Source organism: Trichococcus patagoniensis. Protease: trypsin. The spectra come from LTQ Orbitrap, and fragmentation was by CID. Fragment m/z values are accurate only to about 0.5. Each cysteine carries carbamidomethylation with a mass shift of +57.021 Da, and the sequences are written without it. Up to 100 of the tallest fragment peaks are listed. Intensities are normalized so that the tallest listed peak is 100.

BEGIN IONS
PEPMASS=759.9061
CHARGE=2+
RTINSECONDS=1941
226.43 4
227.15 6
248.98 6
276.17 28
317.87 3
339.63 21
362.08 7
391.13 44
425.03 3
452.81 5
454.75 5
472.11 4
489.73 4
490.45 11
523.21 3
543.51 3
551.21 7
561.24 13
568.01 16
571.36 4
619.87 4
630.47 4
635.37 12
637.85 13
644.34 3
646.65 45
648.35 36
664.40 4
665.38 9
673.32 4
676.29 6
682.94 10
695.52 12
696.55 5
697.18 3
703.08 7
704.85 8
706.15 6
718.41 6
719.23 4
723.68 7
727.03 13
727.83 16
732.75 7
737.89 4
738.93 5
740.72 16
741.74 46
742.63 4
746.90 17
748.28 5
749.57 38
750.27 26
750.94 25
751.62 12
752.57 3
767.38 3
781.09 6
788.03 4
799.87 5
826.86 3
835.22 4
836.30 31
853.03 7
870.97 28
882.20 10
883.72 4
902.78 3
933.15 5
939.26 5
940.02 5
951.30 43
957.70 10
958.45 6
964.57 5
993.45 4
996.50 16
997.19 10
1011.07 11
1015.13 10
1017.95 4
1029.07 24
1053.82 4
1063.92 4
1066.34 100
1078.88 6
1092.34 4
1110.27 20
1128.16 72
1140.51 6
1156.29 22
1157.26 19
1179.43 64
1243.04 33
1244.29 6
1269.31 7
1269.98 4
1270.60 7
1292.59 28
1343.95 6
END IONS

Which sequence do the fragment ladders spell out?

Precursor m/z 759.9061, charge 2+, neutral mass 1517.798 Da.

We read the y series from the C-terminus, starting from water plus a proton (19.018):
y2 276.17: +257.15 = maybe A + W, or C(+57.02) + P, or E + K/Q, or R + T; order not shown
y3 391.13: +114.96 = D
y5 561.24: +170.11 = maybe A + V, or G + L/I; order not shown
y6 648.35: +87.11 = S
y7 749.57: +101.22 = T
y8 836.30: +86.73 = S
y9 951.30: +115.00 = D
y10 1066.34: +115.04 = D
y11 1179.43: +113.09 = L/I
y12 1292.59: +113.16 = L/I
Gap between the last y ion and the whole peptide (MH+): 226.21 = maybe E + P, or L/I + L/I; order not shown

Reading, N- to C-terminus: <gap 226.21>LLDDSTS<gap 170.11>D<gap 257.15> (unresolved stretches are given as masses). L = Leu or Ile.

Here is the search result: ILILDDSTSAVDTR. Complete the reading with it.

IL accounts for the 226.21 gap (calc. 226.168).
AV accounts for the 170.11 gap (calc. 170.106).
TR accounts for the 257.15 gap (calc. 257.149).
Whole peptide: calculated 1517.794 Da, measured 1517.798.

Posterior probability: 99%
Marked peaks: {"227.15": "b2", "276.17": "y2", "391.13": "y3", "472.11": "y4-H2O", "561.24": "y5", "637.85": "y12-H2O^2", "646.65": "y12^2", "648.35": "y6", "665.38": "b6-H2O", "749.57": "y7", "750.94": "precursor-H2O^2", "751.62": "precursor-NH3^2", "836.30": "y8", "951.30": "y9", "1066.34": "y10", "1179.43": "y11", "1292.59": "y12"}